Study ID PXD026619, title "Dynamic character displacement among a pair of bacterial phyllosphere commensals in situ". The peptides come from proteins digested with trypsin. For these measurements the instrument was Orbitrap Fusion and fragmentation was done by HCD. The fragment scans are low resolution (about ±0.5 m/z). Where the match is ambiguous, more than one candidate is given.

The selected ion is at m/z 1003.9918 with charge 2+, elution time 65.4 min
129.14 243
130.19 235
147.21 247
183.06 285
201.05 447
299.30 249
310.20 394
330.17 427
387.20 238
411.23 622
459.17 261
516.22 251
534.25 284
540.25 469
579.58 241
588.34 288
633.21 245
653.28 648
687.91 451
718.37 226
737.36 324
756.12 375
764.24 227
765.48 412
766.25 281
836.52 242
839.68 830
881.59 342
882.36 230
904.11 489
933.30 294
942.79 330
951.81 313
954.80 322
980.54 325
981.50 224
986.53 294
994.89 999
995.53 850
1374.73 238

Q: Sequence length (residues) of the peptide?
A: Residues: 18.

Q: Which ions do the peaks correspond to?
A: 129.14 -> y1-H2O, 147.21 -> y1, 183.06 -> b2-H2O, 201.05 -> b2, 310.20 -> y2, 330.17 -> b3, 411.23 -> y3, 459.17 -> b4-H2O, 516.22 -> b5-H2O, 534.25 -> b5, 540.25 -> y4, 633.21 -> b6, 653.28 -> y5, 687.91 -> y12++, 737.36 -> y13++, 839.68 -> y15++, 881.59 -> y7, 904.11 -> y16++, 980.54 -> y8, 981.50 -> y8 isotope, 994.89 -> precursor-H2O++, 1374.73 -> y12

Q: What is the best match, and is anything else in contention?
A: EAEFGVAGEHVEVIETYK
Est. probability: 0.99

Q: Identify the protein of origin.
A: phosphoenolpyruvate--protein phosphotransferase (SB4_11020, A0A147IT19, Sphingomonas sanguinis), residues 239 to 256 (other genes whose proteins hold it: 3).

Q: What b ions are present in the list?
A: b2, b3, b5 and b6.